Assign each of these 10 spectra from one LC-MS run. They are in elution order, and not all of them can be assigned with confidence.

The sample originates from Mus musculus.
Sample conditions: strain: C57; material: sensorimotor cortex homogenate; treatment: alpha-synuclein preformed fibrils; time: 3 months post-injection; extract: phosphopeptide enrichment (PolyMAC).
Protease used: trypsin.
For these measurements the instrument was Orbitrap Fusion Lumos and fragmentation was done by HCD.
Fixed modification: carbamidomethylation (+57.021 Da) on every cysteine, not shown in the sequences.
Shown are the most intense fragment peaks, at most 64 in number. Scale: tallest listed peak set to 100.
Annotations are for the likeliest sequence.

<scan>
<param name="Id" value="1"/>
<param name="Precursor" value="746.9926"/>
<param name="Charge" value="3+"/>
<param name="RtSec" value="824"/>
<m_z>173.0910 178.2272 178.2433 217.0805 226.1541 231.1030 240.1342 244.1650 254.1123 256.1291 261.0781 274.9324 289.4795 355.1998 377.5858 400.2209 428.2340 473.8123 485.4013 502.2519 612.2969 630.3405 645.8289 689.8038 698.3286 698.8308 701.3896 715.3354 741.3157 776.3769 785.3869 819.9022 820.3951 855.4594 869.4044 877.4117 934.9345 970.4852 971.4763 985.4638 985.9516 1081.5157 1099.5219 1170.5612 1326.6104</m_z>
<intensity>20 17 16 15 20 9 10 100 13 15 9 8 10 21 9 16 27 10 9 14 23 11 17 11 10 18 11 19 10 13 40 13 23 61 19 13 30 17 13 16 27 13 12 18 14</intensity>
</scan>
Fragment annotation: 244.1650 (y2) | 855.4594 (y8) | 785.3869 (y15²⁺) | 428.2340 (y8²⁺) | 820.3951 (b17-H3PO4²⁺) | 355.1998 (y3-H2O) | 173.0910 (b2) | 226.1541 (y2-H2O) | 1170.5612 (y11) | 970.4852 (y9) | 400.2209 (int. PSSK) | 217.0805 (int. TD) | 256.1291 (b3-H2O) | 502.2519 (y4) | 819.9022 (y16-H3PO4²⁺) | 1081.5157 (y10-H2O) | 776.3769 (y15-H2O²⁺) | 1099.5219 (y10) | 701.3896 (y6) | 630.3405 (y5) | 741.3157 (precursor-NH3³⁺)
Best match: ATTDNS(ph)PSSKAEDGPAKEEPK
Confidence in the match: fairly confident

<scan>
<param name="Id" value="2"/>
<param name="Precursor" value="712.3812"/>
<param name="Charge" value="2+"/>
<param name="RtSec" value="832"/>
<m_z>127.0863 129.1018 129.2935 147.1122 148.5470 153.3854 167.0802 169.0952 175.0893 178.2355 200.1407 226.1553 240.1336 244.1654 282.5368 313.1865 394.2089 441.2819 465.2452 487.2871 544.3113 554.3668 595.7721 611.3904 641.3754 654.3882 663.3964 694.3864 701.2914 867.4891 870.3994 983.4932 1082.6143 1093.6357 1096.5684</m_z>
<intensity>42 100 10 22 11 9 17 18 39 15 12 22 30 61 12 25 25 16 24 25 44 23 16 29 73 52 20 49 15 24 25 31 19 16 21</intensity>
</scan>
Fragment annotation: 129.1018 (y1-H2O) | 244.1654 (y2) | 983.4932 (y8) | 870.3994 (y7) | 313.1865 (y3-H3PO4) | 554.3668 (b5) | 226.1553 (y2-H2O) | 147.1122 (y1) | 1096.5684 (y9) | 663.3964 (precursor-H3PO4²⁺) | 1082.6143 (b10-H3PO4) | 441.2819 (b4) | 200.1407 (b2)
Best match: KAQIITEKTS(ph)PK
Confidence in the match: fairly confident

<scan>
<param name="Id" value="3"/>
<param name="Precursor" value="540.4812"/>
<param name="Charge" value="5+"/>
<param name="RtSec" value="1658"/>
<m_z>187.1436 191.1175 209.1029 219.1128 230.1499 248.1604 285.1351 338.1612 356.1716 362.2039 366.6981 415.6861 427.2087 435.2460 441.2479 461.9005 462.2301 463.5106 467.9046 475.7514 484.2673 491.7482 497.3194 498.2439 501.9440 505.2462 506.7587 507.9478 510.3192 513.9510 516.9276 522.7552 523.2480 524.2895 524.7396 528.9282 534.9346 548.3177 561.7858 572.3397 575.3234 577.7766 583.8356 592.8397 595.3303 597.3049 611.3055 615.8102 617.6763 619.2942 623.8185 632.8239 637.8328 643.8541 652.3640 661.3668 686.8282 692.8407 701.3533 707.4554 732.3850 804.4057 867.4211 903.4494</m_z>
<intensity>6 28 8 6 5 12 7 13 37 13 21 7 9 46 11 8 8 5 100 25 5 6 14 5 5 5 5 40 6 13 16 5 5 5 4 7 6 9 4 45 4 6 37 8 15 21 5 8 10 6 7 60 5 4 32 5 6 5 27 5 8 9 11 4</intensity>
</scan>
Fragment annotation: 497.3194 (y4) | 617.6763 (y16³⁺) | 415.6861 (b8-H2O²⁺) | 510.3192 (y9²⁺) | 707.4554 (y6)
Best match: KGGHS(ph)STLPESFENKPSKPIPKPR
Confidence in the match: doubtful
Also possible: KGGHSST(ph)LPESFENKPSKPIPKPR - doubtful; KGGHSS(ph)TLPESFENKPSKPIPKPR - doubtful; KGGHSSTLPES(ph)FENKPSKPIPKPR - doubtful

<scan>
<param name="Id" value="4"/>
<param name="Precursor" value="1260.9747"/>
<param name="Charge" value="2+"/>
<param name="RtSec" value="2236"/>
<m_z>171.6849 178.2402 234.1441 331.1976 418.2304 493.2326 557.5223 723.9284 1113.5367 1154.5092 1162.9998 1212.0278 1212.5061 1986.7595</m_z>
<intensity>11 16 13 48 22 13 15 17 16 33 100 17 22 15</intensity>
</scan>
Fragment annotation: 331.1976 (y3) | 418.2304 (y4) | 234.1441 (y2)
Best match: RTEGYAAFQEDS(ph)S(ph)GDEAESPSK
Confidence in the match: doubtful
Also possible: RT(ph)EGYAAFQEDS(ph)SGDEAESPSK - doubtful; RT(ph)EGYAAFQEDSS(ph)GDEAESPSK - doubtful; RTEGY(ph)AAFQEDS(ph)SGDEAESPSK - doubtful

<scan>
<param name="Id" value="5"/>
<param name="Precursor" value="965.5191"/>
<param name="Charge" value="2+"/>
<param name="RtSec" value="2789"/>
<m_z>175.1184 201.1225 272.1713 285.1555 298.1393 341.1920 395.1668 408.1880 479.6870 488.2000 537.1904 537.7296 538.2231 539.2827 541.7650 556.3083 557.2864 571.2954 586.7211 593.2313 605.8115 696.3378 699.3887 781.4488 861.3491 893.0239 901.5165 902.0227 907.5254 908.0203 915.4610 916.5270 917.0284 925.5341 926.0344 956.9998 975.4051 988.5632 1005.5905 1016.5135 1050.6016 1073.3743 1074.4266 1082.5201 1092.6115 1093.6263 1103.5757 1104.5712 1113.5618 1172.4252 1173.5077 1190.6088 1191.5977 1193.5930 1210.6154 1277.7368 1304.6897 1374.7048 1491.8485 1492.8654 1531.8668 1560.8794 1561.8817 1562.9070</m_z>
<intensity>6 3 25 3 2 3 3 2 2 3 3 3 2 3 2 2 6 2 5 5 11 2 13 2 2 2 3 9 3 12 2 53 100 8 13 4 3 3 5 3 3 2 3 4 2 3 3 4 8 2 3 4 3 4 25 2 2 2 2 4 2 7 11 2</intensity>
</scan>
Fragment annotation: 917.0284 (precursor-H3PO4²⁺ isotope) | 916.5270 (precursor-H3PO4²⁺) | 272.1713 (y2) | 1561.8817 (b16-H3PO4 isotope) | 1560.8794 (b16-H3PO4) | 175.1184 (y1) | 1005.5905 (y9-H3PO4) | 1190.6088 (y10) | 956.9998 (precursor-NH3²⁺) | 1104.5712 (y9 isotope) | 1103.5757 (y9) | 285.1555 (int. IGN) | 539.2827 (b6-NH3) | 341.1920 (y3-H3PO4) | 1491.8485 (b15) | 1092.6115 (y10-H3PO4) | 1374.7048 (y12) | 556.3083 (b6)
Best match: ASIGNIALSPSPVRKS(ph)PR
Confidence in the match: fairly confident

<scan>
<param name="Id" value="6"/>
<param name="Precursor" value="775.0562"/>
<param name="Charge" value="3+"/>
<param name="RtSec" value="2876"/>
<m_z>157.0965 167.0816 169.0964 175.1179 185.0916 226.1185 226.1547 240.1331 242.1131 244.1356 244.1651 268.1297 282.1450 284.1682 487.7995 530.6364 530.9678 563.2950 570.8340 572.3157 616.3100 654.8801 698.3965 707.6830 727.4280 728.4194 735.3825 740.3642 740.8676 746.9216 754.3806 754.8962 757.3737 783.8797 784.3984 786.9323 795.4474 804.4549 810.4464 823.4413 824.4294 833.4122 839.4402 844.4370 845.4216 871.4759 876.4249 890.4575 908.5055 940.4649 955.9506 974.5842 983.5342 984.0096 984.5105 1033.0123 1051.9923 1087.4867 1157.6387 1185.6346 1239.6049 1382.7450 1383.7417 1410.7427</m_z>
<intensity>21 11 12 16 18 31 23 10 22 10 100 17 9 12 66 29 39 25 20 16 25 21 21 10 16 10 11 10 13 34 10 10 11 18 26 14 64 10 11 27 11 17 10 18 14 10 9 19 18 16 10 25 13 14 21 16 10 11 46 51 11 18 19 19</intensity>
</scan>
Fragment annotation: 244.1651 (y2) | 226.1547 (y2-H2O) | 242.1131 (b3-H2O) | 984.5105 (b11-H2O) | 783.8797 (y15²⁺) | 844.4370 (b9) | 833.4122 (y16²⁺) | 727.4280 (y7) | 940.4649 (y18²⁺) | 984.0096 (y19²⁺) | 740.8676 (y14²⁺ isotope) | 983.5342 (y20-H3PO4²⁺) | 740.3642 (y14²⁺) | 876.4249 (y8-H2O)
Best match: ATSPSTLVSTGPSSRS(ph)PATTLPK
Confidence in the match: leaning
Also possible: ATSPSTLVSTGPSS(ph)RSPATTLPK - doubtful; ATSPSTLVSTGPSSRSPAT(ph)TLPK - doubtful

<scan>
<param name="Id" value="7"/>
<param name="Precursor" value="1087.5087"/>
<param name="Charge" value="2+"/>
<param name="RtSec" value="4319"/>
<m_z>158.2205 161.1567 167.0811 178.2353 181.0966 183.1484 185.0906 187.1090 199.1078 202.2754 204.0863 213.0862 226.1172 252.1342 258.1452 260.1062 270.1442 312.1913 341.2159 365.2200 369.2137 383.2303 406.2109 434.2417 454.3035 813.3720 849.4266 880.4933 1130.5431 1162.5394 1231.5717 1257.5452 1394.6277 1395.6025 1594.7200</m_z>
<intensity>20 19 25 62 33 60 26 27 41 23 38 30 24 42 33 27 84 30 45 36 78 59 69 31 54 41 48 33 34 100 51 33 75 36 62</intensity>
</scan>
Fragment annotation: 1162.5394 (y10) | 270.1442 (int. PTA) | 369.2137 (int. PTAV) | 1394.6277 (y12-H3PO4) | 406.2109 (y3) | 183.1484 (a2) | 383.2303 (b4) | 1231.5717 (y11-H3PO4) | 252.1342 (int. PTA-H2O) | 199.1078 (int. PT) | 365.2200 (b4-H2O) | 181.0966 (int. PT-H2O) | 258.1452 (y2-NH3) | 312.1913 (b3) | 187.1090 (int. VS) | 260.1062 (int. MQ)
Best match: LPTAVSLYS(ph)PTDEQSVMQK
Confidence in the match: fairly confident

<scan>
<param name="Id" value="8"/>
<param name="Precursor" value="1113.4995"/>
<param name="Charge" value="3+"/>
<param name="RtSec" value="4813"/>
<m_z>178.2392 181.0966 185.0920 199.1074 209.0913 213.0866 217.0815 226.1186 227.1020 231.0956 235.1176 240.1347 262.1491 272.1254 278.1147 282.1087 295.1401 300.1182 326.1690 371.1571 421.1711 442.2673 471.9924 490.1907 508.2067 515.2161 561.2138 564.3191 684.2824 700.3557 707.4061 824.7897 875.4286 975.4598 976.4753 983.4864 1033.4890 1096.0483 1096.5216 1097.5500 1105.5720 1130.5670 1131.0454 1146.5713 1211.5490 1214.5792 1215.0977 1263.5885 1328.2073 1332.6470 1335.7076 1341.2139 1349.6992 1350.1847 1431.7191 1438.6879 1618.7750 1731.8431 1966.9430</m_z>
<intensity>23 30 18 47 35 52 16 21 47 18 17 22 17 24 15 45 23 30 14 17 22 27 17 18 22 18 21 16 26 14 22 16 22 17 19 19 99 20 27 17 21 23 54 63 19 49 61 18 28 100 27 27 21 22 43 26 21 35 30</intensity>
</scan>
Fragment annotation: 1332.6470 (y11) | 1033.4890 (y9) | 1146.5713 (y10) | 213.0866 (int. PD) | 1214.5792 (y21-H3PO4²⁺) | 227.1020 (b2) | 199.1074 (a2) | 282.1087 (int. PDS-H2O) | 1431.7191 (y12) | 1731.8431 (y14) | 209.0913 (b2-H2O) | 300.1182 (int. PDS) | 1130.5670 (y19-H3PO4²⁺) | 508.2067 (b5-H2O) | 875.4286 (y7) | 421.1711 (b4-H2O) | 226.1186 (int. PQ) | 1096.0483 (y18²⁺) | 976.4753 (y8) | 983.4864 (y16²⁺) | 185.0920 (int. PD-CO) | 1263.5885 (y21²⁺) | 371.1571 (int. PDSA) | 235.1176 (int. PH) | 262.1491 (y2) | 217.0815 (int. TD)
Best match: EPPDSATDPAS(ph)PQPHNWVWLGTNQEELSR
Confidence in the match: fairly confident

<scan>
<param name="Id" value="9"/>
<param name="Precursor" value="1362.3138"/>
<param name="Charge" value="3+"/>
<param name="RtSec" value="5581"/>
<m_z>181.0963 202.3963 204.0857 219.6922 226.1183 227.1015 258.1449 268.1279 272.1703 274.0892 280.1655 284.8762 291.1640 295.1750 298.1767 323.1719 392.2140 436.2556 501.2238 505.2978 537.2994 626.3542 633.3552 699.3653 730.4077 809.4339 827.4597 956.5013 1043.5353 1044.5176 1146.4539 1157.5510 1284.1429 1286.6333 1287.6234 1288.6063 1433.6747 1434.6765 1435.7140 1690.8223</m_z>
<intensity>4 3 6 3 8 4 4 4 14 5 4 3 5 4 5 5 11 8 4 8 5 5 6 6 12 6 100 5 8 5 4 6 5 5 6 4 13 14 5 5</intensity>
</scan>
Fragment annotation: 827.4597 (y9) | 1434.6765 (y14 isotope) | 1433.6747 (y14) | 730.4077 (y8) | 392.2140 (y4) | 436.2556 (int. PPGAL) | 1043.5353 (y11) | 226.1183 (int. PGA) | 505.2978 (y5) | 633.3552 (y7) | 323.1719 (int. PPGA) | 1690.8223 (y17) | 291.1640 (y3) | 956.5013 (y10) | 537.2994 (int. PPGALT) | 298.1767 (int. LSP) | 258.1449 (int. SAV) | 227.1015 (int. EP) | 280.1655 (int. LSP-H2O)
Best match: GSSDSLDSLSPRTEAVS(ph)PTVSQLSAVFENSEPPGALTSGK
Confidence in the match: tentative
Also possible: GSSDSLDSLS(ph)PRTEAVSPTVSQLSAVFENSEPPGALTSGK - doubtful; GSSDSLDSLSPRTEAVSPTVS(ph)QLSAVFENSEPPGALTSGK - doubtful; GSSDSLDS(ph)LSPRTEAVSPTVSQLSAVFENSEPPGALTSGK - doubtful

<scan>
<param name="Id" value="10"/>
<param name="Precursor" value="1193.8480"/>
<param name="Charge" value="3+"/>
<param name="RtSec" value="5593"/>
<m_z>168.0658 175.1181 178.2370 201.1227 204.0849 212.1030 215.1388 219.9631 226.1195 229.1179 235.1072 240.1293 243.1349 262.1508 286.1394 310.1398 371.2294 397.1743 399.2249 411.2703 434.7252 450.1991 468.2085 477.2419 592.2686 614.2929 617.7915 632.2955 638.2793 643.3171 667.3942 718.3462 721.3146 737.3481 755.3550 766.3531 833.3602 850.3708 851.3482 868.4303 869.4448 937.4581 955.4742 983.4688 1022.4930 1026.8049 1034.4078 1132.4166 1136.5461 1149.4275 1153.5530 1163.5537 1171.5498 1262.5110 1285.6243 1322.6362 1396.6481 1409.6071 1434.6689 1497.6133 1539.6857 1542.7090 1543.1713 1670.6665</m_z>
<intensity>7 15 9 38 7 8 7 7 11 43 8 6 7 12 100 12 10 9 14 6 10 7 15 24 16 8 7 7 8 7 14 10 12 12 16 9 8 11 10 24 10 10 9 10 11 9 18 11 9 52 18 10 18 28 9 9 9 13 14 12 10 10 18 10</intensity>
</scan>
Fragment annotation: 286.1394 (b3) | 1149.4275 (y10-H3PO4) | 229.1179 (b2) | 201.1227 (a2) | 1262.5110 (y11-H3PO4) | 477.2419 (y4) | 1034.4078 (y9-H3PO4) | 592.2686 (y5) | 468.2085 (int. PPDSA) | 175.1181 (y1) | 399.2249 (b4) | 721.3146 (y6) | 310.1398 (int. PPD) | 262.1508 (y2) | 371.2294 (a4) | 1670.6665 (y15-H3PO4) | 397.1743 (int. PPDS) | 235.1072 (int. SF) | 215.1388 (int. EL-CO) | 243.1349 (int. EL)
Best match: DLGLPPDSASTVLSSELESSSFIDS(ph)DEEDNTSR
Confidence in the match: fairly confident